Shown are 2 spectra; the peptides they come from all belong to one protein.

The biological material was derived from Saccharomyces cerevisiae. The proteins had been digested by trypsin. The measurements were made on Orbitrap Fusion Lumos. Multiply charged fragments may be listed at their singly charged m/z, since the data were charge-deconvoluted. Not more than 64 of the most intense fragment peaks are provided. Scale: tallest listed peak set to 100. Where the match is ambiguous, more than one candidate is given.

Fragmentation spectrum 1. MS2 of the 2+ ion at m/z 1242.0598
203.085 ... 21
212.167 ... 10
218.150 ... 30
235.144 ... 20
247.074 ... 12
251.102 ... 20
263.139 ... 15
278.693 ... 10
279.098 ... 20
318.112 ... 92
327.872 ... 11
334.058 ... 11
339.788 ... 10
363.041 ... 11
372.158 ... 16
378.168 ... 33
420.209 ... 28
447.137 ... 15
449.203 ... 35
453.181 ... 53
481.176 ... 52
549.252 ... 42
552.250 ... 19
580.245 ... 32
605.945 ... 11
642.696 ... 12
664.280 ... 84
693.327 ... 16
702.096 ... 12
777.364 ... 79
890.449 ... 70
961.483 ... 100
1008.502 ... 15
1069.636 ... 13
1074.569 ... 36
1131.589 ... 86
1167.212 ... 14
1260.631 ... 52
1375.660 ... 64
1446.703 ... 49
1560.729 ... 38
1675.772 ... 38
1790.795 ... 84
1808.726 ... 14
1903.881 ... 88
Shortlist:
* AMDYVLDDNADEGLALLDESDAK | 99%
Peak identities: 203.09 b2 | 218.15 y2 | 235.14 int. YV-CO | 247.07 int. MD | 251.10 int. DY-CO | 263.14 int. YV | 279.10 int. DY | 318.11 b3 | 378.17 int. DYV | 420.21 y4 | 447.14 int. DESD | 453.18 a4 | 481.18 b4 | 549.25 y5 | 552.25 a5 | 580.25 b5 | 664.28 y6 | 693.33 b6 | 777.36 y7 | 890.45 y8 | 961.48 y9 | 1074.57 y10 | 1131.59 y11 | 1260.63 y12 | 1375.66 y13 | 1446.70 y14 | 1560.73 y15 | 1675.77 y16 | 1790.80 y17 | 1903.88 y18

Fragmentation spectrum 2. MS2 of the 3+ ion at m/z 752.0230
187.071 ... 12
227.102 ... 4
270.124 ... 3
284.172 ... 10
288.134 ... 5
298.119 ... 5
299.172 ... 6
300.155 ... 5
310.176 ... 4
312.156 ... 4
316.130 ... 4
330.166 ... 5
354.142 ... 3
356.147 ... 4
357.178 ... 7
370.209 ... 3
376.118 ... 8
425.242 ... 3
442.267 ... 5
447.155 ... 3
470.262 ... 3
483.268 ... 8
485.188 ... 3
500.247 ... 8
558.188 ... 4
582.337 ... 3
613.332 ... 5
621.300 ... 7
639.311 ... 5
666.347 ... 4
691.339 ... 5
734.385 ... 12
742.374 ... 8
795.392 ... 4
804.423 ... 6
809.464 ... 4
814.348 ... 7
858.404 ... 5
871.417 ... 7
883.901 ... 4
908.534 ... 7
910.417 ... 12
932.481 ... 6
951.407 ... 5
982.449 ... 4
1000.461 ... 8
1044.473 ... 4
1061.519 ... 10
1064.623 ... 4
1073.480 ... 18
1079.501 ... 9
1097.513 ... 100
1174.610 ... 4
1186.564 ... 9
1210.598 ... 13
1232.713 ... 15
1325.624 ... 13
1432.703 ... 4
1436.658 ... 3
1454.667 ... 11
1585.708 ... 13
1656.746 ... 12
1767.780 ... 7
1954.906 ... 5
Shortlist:
* GELGLQAMEDLPEEEITDHK | 99%
Peak identities: 187.07 b2 | 227.10 int. PE | 284.17 y2 | 299.17 int. GLQ | 300.16 b3 | 312.16 int. ITD-H2O | 330.17 int. ITD | 354.14 int. TDH | 356.15 int. PEE | 357.18 b4 | 370.21 int. GLQA | 376.12 int. MED | 442.27 a5 | 447.16 int. AMED | 470.26 b5 | 485.19 int. PEEE | 500.25 y4 | 613.33 y5 | 742.37 y6 | 871.42 y7 | 883.90 y15-H2O^2+ | 982.45 y8-H2O | 1000.46 y8 | 1044.47 b10 | 1079.50 y9-H2O | 1097.51 y9 | 1210.60 y10 | 1325.62 y11 | 1436.66 y12-H2O | 1454.67 y12 | 1585.71 y13 | 1656.75 y14 | 1767.78 y15-NH3 | 1954.91 y17

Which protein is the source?
IML2-like protein YKR018C (YKR018C, P36114).

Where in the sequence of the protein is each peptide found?
AMDYVLDDNADEGLALLDESDAK (38-60), GELGLQAMEDLPEEEITDHK (254-273).

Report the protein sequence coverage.
6% of the sequence (43 out of 725 residues).